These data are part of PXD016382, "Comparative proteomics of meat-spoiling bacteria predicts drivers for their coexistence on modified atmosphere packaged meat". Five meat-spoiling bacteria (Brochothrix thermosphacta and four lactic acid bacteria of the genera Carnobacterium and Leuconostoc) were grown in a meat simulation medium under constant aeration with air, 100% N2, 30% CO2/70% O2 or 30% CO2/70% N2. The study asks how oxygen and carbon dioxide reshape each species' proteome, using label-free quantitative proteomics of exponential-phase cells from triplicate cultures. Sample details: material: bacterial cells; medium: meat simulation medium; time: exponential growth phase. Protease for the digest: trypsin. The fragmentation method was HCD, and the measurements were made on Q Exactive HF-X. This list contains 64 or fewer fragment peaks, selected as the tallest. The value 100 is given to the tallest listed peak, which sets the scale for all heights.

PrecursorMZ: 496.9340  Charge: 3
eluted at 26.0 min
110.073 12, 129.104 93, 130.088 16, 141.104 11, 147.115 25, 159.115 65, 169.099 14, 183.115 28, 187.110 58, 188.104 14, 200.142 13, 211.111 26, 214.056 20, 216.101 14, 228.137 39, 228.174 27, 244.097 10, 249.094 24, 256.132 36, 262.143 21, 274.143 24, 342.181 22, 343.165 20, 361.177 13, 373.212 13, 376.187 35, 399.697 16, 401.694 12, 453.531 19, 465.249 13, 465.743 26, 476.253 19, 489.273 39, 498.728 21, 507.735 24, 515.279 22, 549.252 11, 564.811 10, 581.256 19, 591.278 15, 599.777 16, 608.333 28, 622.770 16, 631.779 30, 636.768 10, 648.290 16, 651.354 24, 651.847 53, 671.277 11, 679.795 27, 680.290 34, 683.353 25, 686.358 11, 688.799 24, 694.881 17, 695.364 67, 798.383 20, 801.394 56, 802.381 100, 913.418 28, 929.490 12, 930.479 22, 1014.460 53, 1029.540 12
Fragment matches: y4 476.253, y5 591.278, y7 802.381, y7(2+) 401.694, y8 930.479, y8(2+) 465.743, y9 1029.540, y9(2+) 515.279, y10(2+) 564.811, y11(2+) 608.333, y12(2+) 651.847, y13(2+) 695.364, b2 187.110, b3 274.143, b4 361.177, y13-H2O(2+) 686.358, b2-H2O 169.099, b3-H2O 256.132, b4-H2O 343.165, a2 159.115, int SSVV 373.212
Suggested sequence: VSSSVVKPNN(+0.98)EATR
Estimated confidence: 0.95
Modified residues: deamidation on N10
Chemical formula: C61H105N19O24
Theoretical neutral mass: 1487.7580 Da
Bonds covered: 9 of 13
From protein: Large ribosomal subunit protein uL30 (rpmD, A0AB35G0S4)
Position in protein: 31-44
Species: Leuconostoc gelidum
Measured neutral mass: 1487.780 Da